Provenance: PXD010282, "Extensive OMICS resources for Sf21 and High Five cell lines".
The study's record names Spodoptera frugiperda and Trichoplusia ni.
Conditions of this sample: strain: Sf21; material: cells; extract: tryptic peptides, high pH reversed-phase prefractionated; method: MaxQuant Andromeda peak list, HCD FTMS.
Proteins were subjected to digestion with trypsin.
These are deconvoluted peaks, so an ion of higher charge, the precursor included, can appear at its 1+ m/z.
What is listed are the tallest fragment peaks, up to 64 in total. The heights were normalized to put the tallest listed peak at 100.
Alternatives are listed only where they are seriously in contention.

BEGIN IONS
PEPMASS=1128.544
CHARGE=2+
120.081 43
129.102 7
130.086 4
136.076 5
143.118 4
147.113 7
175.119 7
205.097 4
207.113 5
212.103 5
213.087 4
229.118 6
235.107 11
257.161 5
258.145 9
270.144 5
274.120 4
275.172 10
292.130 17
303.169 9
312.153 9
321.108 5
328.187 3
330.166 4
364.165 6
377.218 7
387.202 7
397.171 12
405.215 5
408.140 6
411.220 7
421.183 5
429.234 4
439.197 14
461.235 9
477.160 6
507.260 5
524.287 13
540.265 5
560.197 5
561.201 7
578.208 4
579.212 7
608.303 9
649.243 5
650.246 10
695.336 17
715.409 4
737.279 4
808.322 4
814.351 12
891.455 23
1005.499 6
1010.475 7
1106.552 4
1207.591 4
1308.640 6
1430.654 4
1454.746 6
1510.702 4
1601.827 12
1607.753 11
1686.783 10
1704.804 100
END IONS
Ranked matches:
* FSFGIPPSDTTTNPVSFGEQK (firm)
Chemical formula: C102H150N24O34 | Backbone bonds with an ion: 15 of 20 | Order taken from the database: F1-S2, F3-G4, S8-D9, P14-V15, G18-E19
Fragment matches: [(120.08, "imm(F)"), (129.10, "y1-H2O"), (130.09, "y1-NH3"), (147.11, "y1"), (205.10, "int. FG"), (207.11, "a2"), (212.10, "int. NP"), (235.11, "b2"), (257.16, "y2-H2O"), (258.15, "y2-NH3"), (274.12, "int. SFG-H2O"), (275.17, "y2"), (292.13, "int. SFG"), (364.17, "b3-H2O"), (397.17, "int. PPSD"), (405.22, "int. SFGI"), (421.18, "b4-H2O"), (439.20, "b4"), (461.24, "y4"), (608.30, "y5"), (695.34, "y6"), (891.46, "y8"), (1005.50, "y9"), (1106.55, "y10"), (1207.59, "y11"), (1308.64, "y12"), (1510.70, "y14"), (1607.75, "y15"), (1686.78, "y16-H2O"), (1704.80, "y16")]